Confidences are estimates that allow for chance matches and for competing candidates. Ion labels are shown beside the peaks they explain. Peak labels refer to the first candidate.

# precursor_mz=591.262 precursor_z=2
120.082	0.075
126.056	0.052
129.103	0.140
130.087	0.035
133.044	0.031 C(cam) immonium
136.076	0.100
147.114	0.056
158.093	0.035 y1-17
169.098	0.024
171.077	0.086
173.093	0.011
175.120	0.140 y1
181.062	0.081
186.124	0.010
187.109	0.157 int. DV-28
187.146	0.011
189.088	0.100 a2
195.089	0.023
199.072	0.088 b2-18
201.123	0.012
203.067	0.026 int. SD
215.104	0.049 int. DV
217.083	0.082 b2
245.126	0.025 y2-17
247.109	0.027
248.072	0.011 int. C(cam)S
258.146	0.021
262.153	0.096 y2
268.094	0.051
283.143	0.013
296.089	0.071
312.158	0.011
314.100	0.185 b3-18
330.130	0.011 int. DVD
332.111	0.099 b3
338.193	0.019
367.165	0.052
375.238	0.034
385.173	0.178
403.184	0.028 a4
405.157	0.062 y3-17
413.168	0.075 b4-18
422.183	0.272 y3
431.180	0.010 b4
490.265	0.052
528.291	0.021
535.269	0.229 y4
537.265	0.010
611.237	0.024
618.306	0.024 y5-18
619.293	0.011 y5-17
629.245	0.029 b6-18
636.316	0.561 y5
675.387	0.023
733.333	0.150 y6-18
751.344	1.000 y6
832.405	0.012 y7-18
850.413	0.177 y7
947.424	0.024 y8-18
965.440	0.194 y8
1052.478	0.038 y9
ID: ESDVDTLC(cam)SR, almost certain
Modifications: carbamidomethylation on C8; Calculated monoisotopic mass: 1180.5030 Da; Share of listed intensity explained: 75%; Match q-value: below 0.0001; Order not shown by the fragments: none

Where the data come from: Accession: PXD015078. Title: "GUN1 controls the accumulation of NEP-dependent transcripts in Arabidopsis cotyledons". Taxon: Arabidopsis thaliana. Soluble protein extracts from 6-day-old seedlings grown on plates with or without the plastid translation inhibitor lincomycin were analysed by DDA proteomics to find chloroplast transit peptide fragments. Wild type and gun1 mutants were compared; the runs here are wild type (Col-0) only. Digestion was done with trypsin. The measurements were made on Q Exactive.